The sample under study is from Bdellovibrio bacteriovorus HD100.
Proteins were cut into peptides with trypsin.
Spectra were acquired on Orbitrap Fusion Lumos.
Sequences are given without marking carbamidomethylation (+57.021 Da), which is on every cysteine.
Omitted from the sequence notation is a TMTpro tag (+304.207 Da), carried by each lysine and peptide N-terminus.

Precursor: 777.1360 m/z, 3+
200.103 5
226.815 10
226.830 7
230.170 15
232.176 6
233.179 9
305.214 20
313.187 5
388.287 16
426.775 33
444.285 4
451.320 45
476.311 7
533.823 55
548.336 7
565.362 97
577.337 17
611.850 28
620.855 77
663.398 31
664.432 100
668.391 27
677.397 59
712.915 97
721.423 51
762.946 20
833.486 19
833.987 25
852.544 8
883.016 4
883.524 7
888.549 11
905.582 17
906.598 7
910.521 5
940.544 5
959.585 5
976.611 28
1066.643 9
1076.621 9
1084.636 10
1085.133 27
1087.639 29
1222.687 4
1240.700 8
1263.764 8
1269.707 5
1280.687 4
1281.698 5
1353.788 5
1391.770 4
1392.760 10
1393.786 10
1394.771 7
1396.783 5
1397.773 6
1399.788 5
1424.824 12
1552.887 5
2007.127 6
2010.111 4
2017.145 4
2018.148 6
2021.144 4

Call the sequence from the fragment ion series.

Given a precursor m/z of 777.1360 and a charge of 3+, the neutral mass equals 2328.386 Da.

y fragments, read from the C-terminus, starting with one water and one proton (19.018):
y1 451.320: +432.302 = K(+304.21)
y2 565.362: +114.042 = N
y3 664.432: +99.070 = V
y5 905.582: +241.150 = a gap consistent with L/I + Q
y6 976.611: +71.029 = A
y? 1263.764: +287.153 = a gap consistent with M + R
Last y ion to MH+: 1065.63 = an unresolved gap

Series: b; read from: N-terminus; start: a proton (1.007):
b2 852.544: +851.537 = a gap consistent with D + K(+304.21), after taking off the terminal +304.21
b4 1066.643: +214.099 = a gap consistent with D + V
b6 1240.700: +174.057 = possibly S + S
b7 1353.788: +113.088 = L/I
b8 1424.824: +71.036 = A
b9 1552.887: +128.063 = Q

The complement of y 664.432 lies 113.08 from b 1552.887: L/I

The steps fix <gap 851.537><gap 214.099><gap 174.057>LAQLVNK, where a mass stands for residues that they leave open. L stands for leucine or isoleucine, which have the same mass.

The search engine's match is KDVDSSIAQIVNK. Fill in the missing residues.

Gap 851.537 -> [TMTpro]-K[TMTpro]D (851.536)
Gap 214.099 -> VD (214.095)
Gap 174.057 -> SS (174.064)
Its calculated mass is 2328.383 Da, and the precursor gives 2328.386.

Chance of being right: 0.99
Fragment assignments: 200.10 [int(AQ)], 305.21 [intact tag], 313.19 [int(IAQ)], 426.78 [b(2)^2], 451.32 [y(1)], 476.31 [b(3)^2], 533.82 [b(4)^2], 548.34 [y(2)-NH3], 565.36 [y(2)], 577.34 [b(5)^2], 611.85 [b(6)-H2O^2], 620.86 [b(6)^2], 664.43 [y(3)], 668.39 [b(7)-H2O^2], 677.40 [b(7)^2], 712.92 [b(8)^2], 833.49 [b(10)^2], 833.99 [b(10)^2+i], 852.54 [b(2)], 883.02 [b(11)^2], 883.52 [b(11)^2+i], 888.55 [y(5)-NH3], 905.58 [y(5)], 959.59 [y(6)-NH3], 976.61 [y(6)], 1066.64 [b(4)], 1222.69 [b(6)-H2O], 1240.70 [b(6)], 1263.76 [y(9)], 1353.79 [b(7)], 1424.82 [b(8)], 1552.89 [b(9)]